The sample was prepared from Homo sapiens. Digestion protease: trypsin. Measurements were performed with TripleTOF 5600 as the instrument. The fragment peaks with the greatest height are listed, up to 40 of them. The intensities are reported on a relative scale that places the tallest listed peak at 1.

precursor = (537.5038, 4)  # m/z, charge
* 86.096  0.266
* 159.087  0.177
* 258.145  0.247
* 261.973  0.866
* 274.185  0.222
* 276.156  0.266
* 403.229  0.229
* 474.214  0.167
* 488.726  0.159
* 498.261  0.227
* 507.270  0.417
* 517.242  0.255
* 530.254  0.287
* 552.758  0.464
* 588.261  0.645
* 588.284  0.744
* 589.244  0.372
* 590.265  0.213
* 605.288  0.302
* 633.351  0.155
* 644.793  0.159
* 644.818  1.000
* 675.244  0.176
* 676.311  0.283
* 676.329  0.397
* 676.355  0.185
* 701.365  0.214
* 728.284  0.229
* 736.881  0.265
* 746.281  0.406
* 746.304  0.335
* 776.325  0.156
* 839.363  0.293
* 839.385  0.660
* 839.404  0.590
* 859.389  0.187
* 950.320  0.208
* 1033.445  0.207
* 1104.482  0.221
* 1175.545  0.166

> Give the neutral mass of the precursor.
Applying (m/z − 1.00728) × 4 yields 2145.986 Da.

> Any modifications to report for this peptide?
None.

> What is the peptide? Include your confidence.
SADESGQALLAAGHYASDEVR - 99%

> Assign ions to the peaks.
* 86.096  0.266 Imm-L/I
* 159.087  0.177 unassigned
* 258.145  0.247 unassigned
* 261.973  0.866 unassigned
* 274.185  0.222 y2
* 276.156  0.266 unassigned
* 403.229  0.229 y3
* 474.214  0.167 unassigned
* 488.726  0.159 y8²⁺
* 498.261  0.227 unassigned
* 507.270  0.417 unassigned
* 517.242  0.255 y9²⁺
* 530.254  0.287 unassigned
* 552.758  0.464 y10²⁺
* 588.261  0.645 y5-NH3
* 588.284  0.744 y11²⁺
* 589.244  0.372 unassigned
* 590.265  0.213 unassigned
* 605.288  0.302 y5
* 633.351  0.155 unassigned
* 644.793  0.159 unassigned
* 644.818  1.000 y12²⁺
* 675.244  0.176 unassigned
* 676.311  0.283 unassigned
* 676.329  0.397 y6
* 676.355  0.185 unassigned
* 701.365  0.214 y13²⁺
* 728.284  0.229 b8-H2O
* 736.881  0.265 y14²⁺
* 746.281  0.406 unassigned
* 746.304  0.335 b8
* 776.325  0.156 unassigned
* 839.363  0.293 unassigned
* 839.385  0.660 y7
* 839.404  0.590 unassigned
* 859.389  0.187 b9
* 950.320  0.208 unassigned
* 1033.445  0.207 unassigned
* 1104.482  0.221 unassigned
* 1175.545  0.166 y11

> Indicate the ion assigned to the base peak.
The peak at m/z 644.818 comes from y12²⁺, that is, the last 12 residues (LAAGHYASDEVR), charge 2+.

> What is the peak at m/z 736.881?
The ion observed at m/z 736.881 is y14²⁺. It represents the last 14 residues (ALLAAGHYASDEVR), charge 2+.